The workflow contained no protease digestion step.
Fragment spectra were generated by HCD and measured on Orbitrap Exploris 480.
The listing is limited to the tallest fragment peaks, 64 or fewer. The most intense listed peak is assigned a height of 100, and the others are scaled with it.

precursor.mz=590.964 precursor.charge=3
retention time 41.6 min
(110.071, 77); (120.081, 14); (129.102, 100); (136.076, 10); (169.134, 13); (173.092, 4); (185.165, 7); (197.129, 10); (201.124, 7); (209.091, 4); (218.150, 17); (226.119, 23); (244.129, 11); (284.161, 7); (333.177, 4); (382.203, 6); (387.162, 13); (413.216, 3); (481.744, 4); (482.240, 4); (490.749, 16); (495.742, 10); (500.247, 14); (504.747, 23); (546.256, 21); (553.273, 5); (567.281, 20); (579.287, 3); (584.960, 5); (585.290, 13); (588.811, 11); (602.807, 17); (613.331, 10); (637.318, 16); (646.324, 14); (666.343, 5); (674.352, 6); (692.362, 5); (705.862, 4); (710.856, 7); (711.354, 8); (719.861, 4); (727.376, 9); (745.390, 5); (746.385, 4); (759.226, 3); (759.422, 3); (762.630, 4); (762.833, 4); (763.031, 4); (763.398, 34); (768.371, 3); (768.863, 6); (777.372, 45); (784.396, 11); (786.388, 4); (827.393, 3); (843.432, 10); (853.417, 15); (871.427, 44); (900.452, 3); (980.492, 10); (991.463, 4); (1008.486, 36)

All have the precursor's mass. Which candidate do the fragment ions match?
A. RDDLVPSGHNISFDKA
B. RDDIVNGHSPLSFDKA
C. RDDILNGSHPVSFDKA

C = RDDILNGSHPVSFDKA.

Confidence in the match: almost certain, 99%
Annotation: 110.07 (imm(H)) | 777.37 (b(14)(2+)) | 871.43 (b(8)) | 1008.49 (b(9)) | 763.40 (y(7)) | 504.75 (b(9)(2+)) | 546.26 (int PVSFD) | 567.28 (y(5)) | 218.15 (y(2)) | 602.81 (b(11)(2+)) | 637.32 (b(12)-H2O(2+)) | 853.42 (b(8)-H2O) | 646.32 (b(12)(2+)) | 120.08 (imm(F)) | 500.25 (b(4)) | 169.13 (int PV-CO) | 387.16 (b(3)) | 585.29 (precursor-NH3(3+)) | 784.40 (b(7)) | 244.13 (int DK) | 613.33 (b(5)) | 980.49 (a(9)) | 197.13 (int PV) | 495.74 (b(9)-H2O(2+)) | 843.43 (a(8)) | 727.38 (b(6)) | 711.35 (b(13)-H2O(2+)+i) | 284.16 (int PVS) | 201.12 (y(2)-NH3) | 710.86 (b(13)-H2O(2+)) | 674.35 (int PVSFDK) | 768.86 (b(14)-NH3(2+)) | 382.20 (y(7)(2+)) | 584.96 (precursor-H2O(3+)) | 553.27 (b(10)(2+)) | 666.34 (y(6)) | 745.39 (y(7)-H2O) | 333.18 (y(3)) | 719.86 (b(13)(2+)) | 991.46 (b(9)-NH3) | 482.24 (b(4)-H2O) | 768.37 (b(14)-H2O(2+)) | 900.45 (y(8))